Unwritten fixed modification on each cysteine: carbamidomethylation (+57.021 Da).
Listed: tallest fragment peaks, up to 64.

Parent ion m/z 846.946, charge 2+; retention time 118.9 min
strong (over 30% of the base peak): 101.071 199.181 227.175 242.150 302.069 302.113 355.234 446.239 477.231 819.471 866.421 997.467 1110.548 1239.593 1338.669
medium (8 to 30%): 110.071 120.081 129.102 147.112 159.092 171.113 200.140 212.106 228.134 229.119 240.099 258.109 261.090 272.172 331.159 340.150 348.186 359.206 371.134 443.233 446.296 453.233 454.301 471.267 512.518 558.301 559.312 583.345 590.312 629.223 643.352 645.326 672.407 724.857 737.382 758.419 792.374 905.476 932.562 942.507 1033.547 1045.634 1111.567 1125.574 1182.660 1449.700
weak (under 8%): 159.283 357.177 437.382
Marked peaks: imm(Q) 101.071, imm(F) 120.081, y1-H2O 129.102, y1 147.112, a2 199.181, int. QV-CO 200.140, b2 227.175, int. QV 228.134, int. VE 229.119, int. LQ 242.150, int. ME 261.090, y3-NH3 331.159, y3 348.186, b3 355.234, int. QVE 357.177, b4 454.301, y4 477.231, b5 583.345, y5 590.312, y12-H2O++ 724.857, y6 737.382, y7 866.421, y8 997.467, y9 1110.548, y10 1239.593, y11 1338.669, y12-NH3 1449.700
Putative IDs:
1) LLQVELMEFLENSK | 99%
Mods: none; Precursor neutral mass: 1691.877 Da; Order not fixed by the main ion series: N12-S13
Likely co-fragmented peptide: EQMEEILFLLSPSR, 2+, precursor 846.44. Ions: b2 258.109, y3 359.206, y4 446.239, y6 672.407, y7 819.471, y9 1045.634

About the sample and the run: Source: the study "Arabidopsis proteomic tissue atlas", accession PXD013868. The material is from Arabidopsis thaliana. Tissues homogenized, trypsin digested; full proteome fractionated by hydrophilic strong anion exchange (24 fractions), phosphopeptides IMAC-enriched and basic RP fractionated; native SEC (Superose 6, 80 fractions); DDA on Q Exactive HF. The sample: strain: Columbia-0; genotype: wild type. Peptides were produced with trypsin as the protease. Recorded with HCD fragmentation (instrument: Q Exactive HF).